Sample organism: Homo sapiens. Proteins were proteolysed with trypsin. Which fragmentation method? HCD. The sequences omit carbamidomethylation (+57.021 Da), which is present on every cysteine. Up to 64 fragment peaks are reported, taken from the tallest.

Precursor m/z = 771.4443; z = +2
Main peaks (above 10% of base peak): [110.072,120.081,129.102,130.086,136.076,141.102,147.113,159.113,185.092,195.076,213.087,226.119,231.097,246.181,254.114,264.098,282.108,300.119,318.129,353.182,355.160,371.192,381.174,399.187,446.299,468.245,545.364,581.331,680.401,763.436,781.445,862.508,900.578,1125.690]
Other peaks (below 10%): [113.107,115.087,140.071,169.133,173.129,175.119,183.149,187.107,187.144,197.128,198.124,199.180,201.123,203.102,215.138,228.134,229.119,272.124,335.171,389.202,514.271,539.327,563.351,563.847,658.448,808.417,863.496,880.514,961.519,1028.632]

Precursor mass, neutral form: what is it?
Neutral mass = 2 × (m/z − 1.00728) = 1540.874 Da.

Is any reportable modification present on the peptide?
No modification to report.

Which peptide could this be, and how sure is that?
ETSVPQELLVTVVK 99%

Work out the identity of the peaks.
1125.690 is y10, 300.119 is b3-H2O, 355.160 is internal PQE, 226.119 is internal PQ, 318.129 is b3, 213.087 is b2-H2O, 147.113 is y1, 581.331 is internal PQELL, 468.245 is internal PQEL, 680.401 is internal PQELLV, 353.182 is internal QEL-H2O, 371.192 is internal QEL, 900.578 is y8, 399.187 is b4-H2O, 129.102 is y1-H2O, 231.097 is b2, 446.299 is y4, 159.113 is internal SV-CO, 545.364 is y5, 130.086 is y1-NH3, 246.181 is y2, 658.448 is y6, 201.123 is internal VT, 203.102 is a2, 563.351 is y10^2, 1028.632 is y9, 173.129 is internal VT-CO, 187.107 is internal SV, 197.128 is internal VP, 169.133 is internal VP-CO, 198.124 is internal PQ-CO

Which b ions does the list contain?
b2 and b3.